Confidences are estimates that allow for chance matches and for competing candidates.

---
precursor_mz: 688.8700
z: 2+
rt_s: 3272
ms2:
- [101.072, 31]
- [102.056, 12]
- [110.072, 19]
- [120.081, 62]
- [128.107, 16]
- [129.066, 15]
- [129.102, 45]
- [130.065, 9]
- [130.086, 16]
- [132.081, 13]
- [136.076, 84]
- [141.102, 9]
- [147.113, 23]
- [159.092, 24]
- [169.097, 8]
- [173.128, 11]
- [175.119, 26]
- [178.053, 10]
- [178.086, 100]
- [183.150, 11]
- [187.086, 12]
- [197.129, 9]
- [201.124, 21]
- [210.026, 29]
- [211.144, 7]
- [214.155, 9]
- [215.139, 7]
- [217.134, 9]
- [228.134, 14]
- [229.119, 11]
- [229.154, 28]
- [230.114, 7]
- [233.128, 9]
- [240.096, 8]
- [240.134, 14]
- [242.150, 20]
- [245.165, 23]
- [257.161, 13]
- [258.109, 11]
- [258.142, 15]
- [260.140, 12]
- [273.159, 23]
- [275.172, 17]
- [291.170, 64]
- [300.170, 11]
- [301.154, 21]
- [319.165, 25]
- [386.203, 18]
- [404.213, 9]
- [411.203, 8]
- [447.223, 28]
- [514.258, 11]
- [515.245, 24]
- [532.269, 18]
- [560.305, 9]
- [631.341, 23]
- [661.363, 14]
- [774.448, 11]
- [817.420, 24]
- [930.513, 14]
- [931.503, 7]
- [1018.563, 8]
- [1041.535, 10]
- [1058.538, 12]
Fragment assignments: 147.113 = y1+, 275.172 = y2+, 404.213 = y3+, 532.269 = y4+, 631.341 = y5+, 817.420 = y6+, 319.165 = b2+, 447.223 = b3+, 560.305 = b4+, 129.102 = y1-H2O+, 130.086 = y1-NH3+, 257.161 = y2-H2O+, 258.142 = y2-NH3+, 386.203 = y3-H2O+, 514.258 = y4-H2O+, 515.245 = y4-NH3+, 1041.535 = y8-NH3+, 301.154 = b2-H2O+, 178.086 = a1+, 291.170 = a2+, 214.155 = int. LQ-CO, 228.134 = int. VQ, 230.114 = int. QE-CO, 240.096 = int. QE-H2O, 242.150 = int. LQ, 258.109 = int. QE, 300.170 = int. LW, 101.072 = Imm-Q, 102.056 = Imm-E, 136.076 = Imm-Y, 159.092 = Imm-W
Leading candidate: [+42.0106]-YLQLWVQEQK, 90%
Precursor error: +8.6 ppm
Intensity explained: 60%
Bond coverage: 8 of 9
Species: Homo sapiens
Neutral mass: 1375.725 Da

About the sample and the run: The sample analysed here came from Homo sapiens. The sample: material: ejaculated spermatozoa. The digesting enzyme was trypsin. Fragmentation mode: HCD.